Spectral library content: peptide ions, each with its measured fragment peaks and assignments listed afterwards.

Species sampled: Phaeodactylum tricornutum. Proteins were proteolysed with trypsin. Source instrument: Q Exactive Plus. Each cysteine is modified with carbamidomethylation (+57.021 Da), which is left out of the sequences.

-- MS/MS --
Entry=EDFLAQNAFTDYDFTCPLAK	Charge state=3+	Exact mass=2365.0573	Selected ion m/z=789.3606
Peak	m/e	relative abundance	label
1	169.133	335
2	171.112	63
3	175.118	364
4	183.149	230
5	185.128	116
6	185.164	141
7	186.087	107
8	197.128	310
9	199.071	156
10	199.180	143
11	200.102	168
12	200.139	170	y(2)-H2O
13	201.123	188	y(2)-NH3
14	211.144	170
15	212.103	151
16	213.086	194
17	213.160	115
18	215.139	110
19	217.081	208	a(2)
20	217.135	129
21	218.150	320	y(2)
22	221.128	146
23	227.066	122	b(2)-H2O
24	227.102	120
25	227.176	146
26	228.134	112
27	229.118	163
28	230.113	443
29	233.130	274
30	233.164	143
31	235.104	174
32	240.098	63
33	242.149	63
34	243.108	143
35	244.129	530
36	245.075	421	b(2)
37	251.102	241
38	254.148	100
39	261.126	237
40	261.159	120
41	263.103	177
42	271.139	60
43	279.097	115
44	282.181	132	internal PLA
45	284.138	164
46	297.118	95
47	310.213	111
48	311.171	59
49	314.144	243	internal AQN
50	346.139	149
51	364.149	96	a(3)
52	371.169	178
53	374.133	181	b(3)-H2O
54	376.187	100	internal DFL
55	385.183	116	internal AQNA
56	392.144	356	b(3)
57	428.286	999	y(4)
58	442.213	113	internal CPLA
59	458.310	223
60	459.223	155
61	487.220	198	b(4)-H2O
62	505.228	61	b(4)
63	529.343	110
64	558.257	123	b(5)-H2O
65	563.263	153
66	576.266	158	b(5)
67	588.316	468	y(5)
68	642.244	123
69	669.412	105
70	689.364	445	y(6)
71	701.425	167
72	704.326	59	b(6)
73	741.406	106
74	754.080	61
75	758.353	124
76	774.415	103
77	776.357	222
78	816.456	314
79	836.433	442	y(7)
80	871.399	132	b(8)-H2O
81	872.380	116	b(8)-NH3
82	873.452	108
83	889.404	125	b(8)
84	915.524	253
85	923.425	602
86	929.496	142
87	951.460	435	y(8)
88	985.547	272
89	1028.613	264
90	1068.531	183
91	1114.531	167	y(9)
92	1119.552	250
93	1130.621	442
94	1141.702	194
95	1183.589	60
96	1229.546	190	y(10)
97	1231.656	116
98	1318.693	155
99	1330.590	193	y(11)
100	1337.817	63
Assignment confidence: 0.99

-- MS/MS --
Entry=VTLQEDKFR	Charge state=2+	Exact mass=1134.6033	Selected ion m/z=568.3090
Peak	m/e	relative abundance	label
1	84.045	182	Imm-E-H2O
2	84.081	307	Imm-K-NH3
3	86.097	999	Imm-L/I
4	87.056	41
5	101.071	236	Imm-Q
6	102.055	81	Imm-E
7	110.071	263
8	111.092	40
9	112.087	38	Imm-R-NH3
10	113.071	15
11	115.086	40
12	116.071	29
13	117.102	15
14	120.081	194	Imm-F
15	127.087	16
16	128.107	226
17	129.066	35
18	129.102	412
19	130.065	35
20	130.086	74
21	131.118	116
22	136.075	121
23	138.091	51
24	143.117	84
25	145.060	13
26	147.112	108
27	155.117	52
28	158.092	32	y(1)-NH3
29	159.077	12
30	159.091	67
31	159.112	13
32	167.093	29
33	169.133	49
34	171.113	17
35	173.128	535	a(2)
36	175.119	334	y(1)
37	181.097	16
38	183.112	262	b(2)-H2O
39	183.149	13
40	185.164	16
41	186.123	33
42	187.108	33
43	187.144	411	internal TL-CO
44	191.117	29
45	193.097	34
46	197.128	70	internal TL-H2O
47	201.123	436	b(2)
48	204.133	68
49	212.102	28
50	213.086	13
51	215.139	119	internal TL
52	225.123	49
53	226.118	44
54	237.133	13
55	240.134	29
56	241.081	29
57	242.149	163	internal LQ
58	244.128	35	internal DK
59	251.175	14
60	258.108	38	internal QE
61	261.155	26
62	296.196	172	b(3)-H2O
63	322.185	105	y(2)
64	331.234	44
65	338.672	14	y(5)-H2O^2
66	343.196	38	internal TLQ
67	372.223	31
68	373.132	14	internal QED
69	393.695	13
70	394.197	18
71	394.689	14
72	402.703	248	y(6)-H2O^2
73	403.196	322	y(6)-NH3^2
74	411.707	153	y(6)^2
75	450.281	385	y(3)
76	450.731	147
77	468.250	348	y(7)^2
78	492.251	13
79	509.767	49	y(8)-H2O^2
80	511.184	27
81	518.774	324	y(8)^2
82	523.764	18
83	548.279	38	y(4)-NH3
84	559.303	18	precursor-H2O^2
85	565.310	243	y(4)
86	635.356	17
87	676.337	46	y(5)-H2O
88	677.329	50	y(5)-NH3
89	694.350	596	y(5)
90	761.337	17
91	787.365	14
92	804.396	89	y(6)-H2O
93	805.381	213	y(6)-NH3
94	822.407	629	y(6)
95	900.450	31
96	918.474	64	y(7)-NH3
97	935.491	543	y(7)
98	1019.514	32	y(8)-NH3
99	1036.544	162	y(8)
100	1046.518	13
Assignment confidence: 0.99